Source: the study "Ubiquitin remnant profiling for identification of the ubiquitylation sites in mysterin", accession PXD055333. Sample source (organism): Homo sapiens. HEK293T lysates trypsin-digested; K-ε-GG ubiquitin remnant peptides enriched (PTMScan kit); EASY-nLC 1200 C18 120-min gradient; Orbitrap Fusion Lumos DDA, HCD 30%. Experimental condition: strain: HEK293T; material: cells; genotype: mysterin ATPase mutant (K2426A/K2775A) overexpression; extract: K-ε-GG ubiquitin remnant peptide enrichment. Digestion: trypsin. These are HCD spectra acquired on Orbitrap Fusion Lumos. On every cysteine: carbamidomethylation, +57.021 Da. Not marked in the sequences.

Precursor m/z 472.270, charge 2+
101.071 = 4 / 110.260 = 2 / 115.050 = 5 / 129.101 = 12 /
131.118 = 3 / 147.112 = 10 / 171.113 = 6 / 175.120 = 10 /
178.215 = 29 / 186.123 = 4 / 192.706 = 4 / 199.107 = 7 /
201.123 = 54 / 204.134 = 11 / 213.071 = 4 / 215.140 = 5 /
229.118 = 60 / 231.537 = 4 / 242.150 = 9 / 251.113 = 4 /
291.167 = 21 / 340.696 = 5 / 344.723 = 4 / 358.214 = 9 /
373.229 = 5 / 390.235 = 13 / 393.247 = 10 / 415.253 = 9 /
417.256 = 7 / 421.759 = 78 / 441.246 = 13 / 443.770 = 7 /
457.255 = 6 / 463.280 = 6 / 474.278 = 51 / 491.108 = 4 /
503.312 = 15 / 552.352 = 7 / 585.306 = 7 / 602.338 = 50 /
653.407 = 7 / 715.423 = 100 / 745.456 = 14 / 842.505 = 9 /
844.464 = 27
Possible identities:
1. VELQGK[+114.0429]R - 0.99
Mods: a diglycine remnant of ubiquitin on K6 | Calculated mass: 942.5247 Da | Matched intensity: 54% | Cleavages seen: 6 of 6 | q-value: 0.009 | Organism: Homo sapiens | Measured neutral mass: 942.525 Da | Order taken from the database: none
Marked peaks:
- imm. Q, 101.071
- y1, 175.120
- a2, 201.123
- b2, 229.118
- internal-LQ, 242.150
- y5^2+, 358.214
- y2, 417.256
- y3-NH3, 457.255
- y3, 474.278
- y4-NH3, 585.306
- y4, 602.338
- y5, 715.423
- y6, 844.464